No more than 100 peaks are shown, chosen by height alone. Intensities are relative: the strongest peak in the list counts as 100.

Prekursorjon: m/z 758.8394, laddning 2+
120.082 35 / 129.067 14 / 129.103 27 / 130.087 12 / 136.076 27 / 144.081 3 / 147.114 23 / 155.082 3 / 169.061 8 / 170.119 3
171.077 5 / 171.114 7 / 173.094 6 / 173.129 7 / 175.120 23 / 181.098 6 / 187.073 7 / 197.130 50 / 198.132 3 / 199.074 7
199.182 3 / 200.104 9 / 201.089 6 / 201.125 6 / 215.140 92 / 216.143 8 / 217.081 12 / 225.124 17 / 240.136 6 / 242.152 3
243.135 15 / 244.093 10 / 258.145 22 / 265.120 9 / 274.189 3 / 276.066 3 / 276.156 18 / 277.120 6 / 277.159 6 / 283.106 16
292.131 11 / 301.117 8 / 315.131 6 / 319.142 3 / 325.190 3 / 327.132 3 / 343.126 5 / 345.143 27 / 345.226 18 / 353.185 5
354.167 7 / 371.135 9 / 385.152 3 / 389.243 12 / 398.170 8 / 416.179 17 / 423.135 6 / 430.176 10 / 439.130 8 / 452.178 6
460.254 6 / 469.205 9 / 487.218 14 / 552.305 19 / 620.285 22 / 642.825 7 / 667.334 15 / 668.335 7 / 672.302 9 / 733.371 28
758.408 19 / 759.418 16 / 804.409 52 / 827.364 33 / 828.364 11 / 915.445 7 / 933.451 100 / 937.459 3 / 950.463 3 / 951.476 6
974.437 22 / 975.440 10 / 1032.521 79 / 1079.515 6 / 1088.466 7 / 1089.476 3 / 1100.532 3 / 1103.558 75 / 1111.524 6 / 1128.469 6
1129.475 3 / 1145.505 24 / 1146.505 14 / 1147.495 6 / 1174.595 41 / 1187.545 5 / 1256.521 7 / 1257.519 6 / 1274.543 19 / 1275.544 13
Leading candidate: EIEGNFC[+57.0215]DYIEK
Estimated confidence: very high
Modified residues: carbamidomethylation on C7
Molecular formula: C66H97N15O24S
Monoisotopic mass: 1515.6552 Da
Error: +6.0 ppm
Bonds covered: 10 of 11
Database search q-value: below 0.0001
Fragment matches:
* 147.114 = y1
* 276.156 = y2
* 389.243 = y3
* 552.305 = y4
* 667.334 = y5
* 827.364 = y6
* 974.437 = y7
* 1088.466 = y8
* 1145.505 = y9
* 1274.543 = y10
* 243.135 = b2
* 129.103 = y1-H2O
* 130.087 = y1-NH3
* 258.145 = y2-H2O
* 1128.469 = y9-NH3
* 1256.521 = y10-H2O
* 225.124 = b2-H2O
* 354.167 = b3-H2O
* 672.302 = b6-H2O
* 215.140 = a2
* 283.106 = int EGN-H2O
* 301.117 = int EGN
* 319.142 = int GNF
* 423.135 = int FC[+57.0215]D
* 439.130 = int C[+57.0215]DY
* 120.082 = F immonium
* 136.076 = Y immonium
* 216.143 = a2 13C
* 277.159 = y2 13C
* 668.335 = y5 13C
* 828.364 = y6 13C
* 975.440 = y7 13C
* 1089.476 = y8 13C
* 1129.475 = y9-NH3 13C
* 1146.505 = y9 13C
* 1257.519 = y10-H2O 13C
* 1275.544 = y10 13C

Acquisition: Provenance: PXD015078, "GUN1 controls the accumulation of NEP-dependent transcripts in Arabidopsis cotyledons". Organism(s): Arabidopsis thaliana. Soluble protein extracts from 6-day-old seedlings grown on plates with or without the plastid translation inhibitor lincomycin were analysed by DDA proteomics to find chloroplast transit peptide fragments. Wild type and gun1 mutants were compared; the runs here are wild type (Col-0) only. Conditions of this sample: strain: Col-0; genotype: wild type; material: seedlings (cotyledons); treatment: lincomycin; time: 6 days after sowing; extract: soluble protein fraction. Protease used: trypsin. The experiment used Q Exactive as its mass spectrometer.